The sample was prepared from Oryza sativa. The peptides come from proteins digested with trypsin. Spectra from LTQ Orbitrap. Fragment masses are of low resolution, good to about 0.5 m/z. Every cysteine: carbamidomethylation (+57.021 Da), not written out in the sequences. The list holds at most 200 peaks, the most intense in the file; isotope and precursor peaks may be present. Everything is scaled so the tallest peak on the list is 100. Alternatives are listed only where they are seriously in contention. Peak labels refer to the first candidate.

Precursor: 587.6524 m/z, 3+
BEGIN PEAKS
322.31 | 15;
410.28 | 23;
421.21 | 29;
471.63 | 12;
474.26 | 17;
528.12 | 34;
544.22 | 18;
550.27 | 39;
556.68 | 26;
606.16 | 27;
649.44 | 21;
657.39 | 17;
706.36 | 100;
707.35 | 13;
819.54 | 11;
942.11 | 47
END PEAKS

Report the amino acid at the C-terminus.
Arginine, R.

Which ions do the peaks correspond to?
322.31: y2 | 421.21: y3 | 550.27: y4 | 649.44: y5 | 706.36: y6 | 819.54: y7 | 410.28: y7(2+) | 544.22: b5 | 657.39: b6 | 471.63: b9(2+) | 528.12: b10(2+) | 556.68: b11(2+) | 606.16: b12(2+) | 707.35: y6+i

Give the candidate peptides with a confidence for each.
ATEELIADVLGVEVFR, 99%

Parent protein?
Eukaryotic translation initiation factor 6 (OJ1340_C08.131, Q0D492), residues 124 to 139.

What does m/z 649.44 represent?
mz=649.44; ion=y5; description=the last 5 residues (VEVFR), charge 1+

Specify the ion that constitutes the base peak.
The ion observed at m/z 706.36 is y6. It represents the last 6 residues (GVEVFR), charge 1+.